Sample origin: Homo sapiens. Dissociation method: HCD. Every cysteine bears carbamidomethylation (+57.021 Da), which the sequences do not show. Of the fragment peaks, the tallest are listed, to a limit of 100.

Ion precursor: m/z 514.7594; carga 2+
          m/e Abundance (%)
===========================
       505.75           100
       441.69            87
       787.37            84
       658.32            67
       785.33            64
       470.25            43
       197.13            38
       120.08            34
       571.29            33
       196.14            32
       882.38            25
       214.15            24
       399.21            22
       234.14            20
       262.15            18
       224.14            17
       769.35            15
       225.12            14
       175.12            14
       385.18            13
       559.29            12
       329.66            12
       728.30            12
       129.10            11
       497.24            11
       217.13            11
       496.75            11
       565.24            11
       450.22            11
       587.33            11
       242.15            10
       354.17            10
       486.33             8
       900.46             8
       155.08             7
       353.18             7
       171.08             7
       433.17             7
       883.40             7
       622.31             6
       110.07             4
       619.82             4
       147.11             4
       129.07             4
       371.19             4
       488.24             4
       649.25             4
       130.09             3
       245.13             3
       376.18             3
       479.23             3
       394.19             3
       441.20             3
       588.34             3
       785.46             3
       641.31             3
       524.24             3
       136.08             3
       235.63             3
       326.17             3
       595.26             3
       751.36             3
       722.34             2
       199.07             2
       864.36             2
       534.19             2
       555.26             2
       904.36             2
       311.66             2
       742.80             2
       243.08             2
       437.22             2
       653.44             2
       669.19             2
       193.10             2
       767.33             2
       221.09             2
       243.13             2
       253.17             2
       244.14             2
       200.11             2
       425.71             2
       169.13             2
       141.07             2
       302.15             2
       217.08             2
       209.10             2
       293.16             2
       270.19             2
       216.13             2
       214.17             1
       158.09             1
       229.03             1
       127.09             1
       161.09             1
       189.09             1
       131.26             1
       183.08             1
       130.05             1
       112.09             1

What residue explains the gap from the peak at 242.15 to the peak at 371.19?
Subtraction gives 129.04, which matches the residue mass of glutamate (E) (129.04).

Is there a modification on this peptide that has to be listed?
No modification to report.

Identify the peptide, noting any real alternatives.
QLESTAHSR, probability 99%

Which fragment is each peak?
110.07  H immonium
112.09  R-NH3 immonium
158.09  y1-NH3
161.09  internal ST-CO
171.08  internal ST-H2O
175.12  y1
189.09  internal ST
199.07  internal ES-H2O
209.10  internal AH
214.15  a2
217.08  internal ES
224.14  b2-H2O
225.12  b2-NH3
235.63  y4²⁺
242.15  b2
243.13  internal LE
244.14  y2-H2O
262.15  y2
329.66  y6²⁺
353.18  b3-H2O
354.17  b3-NH3
371.19  b3
385.18  y7-H2O²⁺
394.19  y7²⁺
399.21  y3
441.20  b4-NH3
470.25  y4
505.75  parent-H2O²⁺
571.29  y5
658.32  y6
769.35  y7-H2O
787.37  y7
900.46  y8

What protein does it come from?
C-Jun-amino-terminal kinase-interacting protein 4 (SPAG9, O60271), residues 187 to 195.

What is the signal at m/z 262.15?
m/z 262.15 is due to y2, that is, the last 2 residues (SR), charge 1+.

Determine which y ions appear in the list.
y1, y2, y3, y4, y5, y6, y7 and y8.